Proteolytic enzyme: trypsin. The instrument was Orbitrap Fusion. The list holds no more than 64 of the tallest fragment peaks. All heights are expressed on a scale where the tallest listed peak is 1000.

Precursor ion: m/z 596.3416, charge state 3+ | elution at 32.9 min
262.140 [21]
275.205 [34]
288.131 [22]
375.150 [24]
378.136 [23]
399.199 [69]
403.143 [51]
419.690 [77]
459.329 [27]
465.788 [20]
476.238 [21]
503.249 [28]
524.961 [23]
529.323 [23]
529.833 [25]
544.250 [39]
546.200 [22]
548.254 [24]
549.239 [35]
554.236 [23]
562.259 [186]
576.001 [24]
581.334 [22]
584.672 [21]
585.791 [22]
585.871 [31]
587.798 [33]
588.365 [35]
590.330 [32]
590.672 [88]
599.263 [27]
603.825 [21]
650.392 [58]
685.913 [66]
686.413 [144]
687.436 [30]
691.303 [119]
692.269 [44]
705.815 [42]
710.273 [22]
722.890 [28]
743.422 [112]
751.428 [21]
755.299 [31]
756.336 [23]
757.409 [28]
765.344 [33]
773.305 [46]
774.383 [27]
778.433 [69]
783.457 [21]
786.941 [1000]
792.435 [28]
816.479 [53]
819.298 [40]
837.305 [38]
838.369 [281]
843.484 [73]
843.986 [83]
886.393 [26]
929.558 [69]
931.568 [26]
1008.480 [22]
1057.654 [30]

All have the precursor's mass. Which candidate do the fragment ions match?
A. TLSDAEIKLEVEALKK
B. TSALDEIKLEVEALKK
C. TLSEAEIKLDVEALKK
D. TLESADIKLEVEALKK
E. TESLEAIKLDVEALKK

A, sequence TLSDAEIKLEVEALKK.

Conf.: 0.99
Peak labels: 275.205 y2+, 403.143 SDAE internal, 459.329 y4+, 524.961 y14+++, 529.323 y9++, 585.871 y10++, 588.365 y5+, 590.330 precursor-H2O+++, 590.672 precursor-NH3+++, 599.263 b6-H2O+, 650.392 y11++, 685.913 y12++, 687.436 y6+, 743.422 y13++, 778.433 y14-NH3++, 786.941 y14++, 816.479 y7+, 843.484 y15++, 843.986 y15++ isotope, 929.558 y8+, 1057.654 y9+
Probable second peptide in the scan: M[+15.9949]ETWESGIFEYHDK, 3+, precursor 596.59. Ions: 262.140 y2+, 399.199 y3+, 562.259 y4+, 691.303 y5+, 837.305 b7+, 838.369 y6+